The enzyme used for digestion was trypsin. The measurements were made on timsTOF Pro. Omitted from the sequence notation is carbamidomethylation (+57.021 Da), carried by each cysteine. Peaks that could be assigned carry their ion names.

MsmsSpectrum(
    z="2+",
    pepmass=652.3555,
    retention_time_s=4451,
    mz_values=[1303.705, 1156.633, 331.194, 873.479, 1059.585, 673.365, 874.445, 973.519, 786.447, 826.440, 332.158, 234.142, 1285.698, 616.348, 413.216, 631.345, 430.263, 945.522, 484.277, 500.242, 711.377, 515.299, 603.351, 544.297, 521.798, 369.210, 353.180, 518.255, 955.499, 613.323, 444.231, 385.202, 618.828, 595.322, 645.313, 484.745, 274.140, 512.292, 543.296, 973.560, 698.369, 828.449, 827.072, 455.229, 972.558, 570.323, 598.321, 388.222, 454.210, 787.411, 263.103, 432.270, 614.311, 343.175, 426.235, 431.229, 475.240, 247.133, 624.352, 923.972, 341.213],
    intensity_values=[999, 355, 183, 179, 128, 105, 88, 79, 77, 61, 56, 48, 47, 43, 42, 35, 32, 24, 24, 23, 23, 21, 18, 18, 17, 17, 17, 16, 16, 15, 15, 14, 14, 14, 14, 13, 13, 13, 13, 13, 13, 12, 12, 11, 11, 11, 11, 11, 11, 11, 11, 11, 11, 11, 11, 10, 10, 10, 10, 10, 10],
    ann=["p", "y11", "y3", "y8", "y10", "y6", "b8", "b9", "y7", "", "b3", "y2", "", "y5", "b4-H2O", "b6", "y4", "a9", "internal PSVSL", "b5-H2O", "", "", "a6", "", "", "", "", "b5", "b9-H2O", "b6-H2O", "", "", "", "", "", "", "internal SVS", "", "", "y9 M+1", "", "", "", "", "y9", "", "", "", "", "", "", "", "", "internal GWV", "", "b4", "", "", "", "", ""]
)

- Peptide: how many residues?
  12 residues.

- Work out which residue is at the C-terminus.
  K = lysine.

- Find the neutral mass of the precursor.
  Subtract 1.00728 from the m/z and multiply the result by 2: 1302.696 Da.

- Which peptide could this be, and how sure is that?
  FPSVSLGWVPSK
Confidence: very high
Alternatives: -

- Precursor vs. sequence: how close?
  The expected m/z is 652.3559, making the error -0.6 ppm.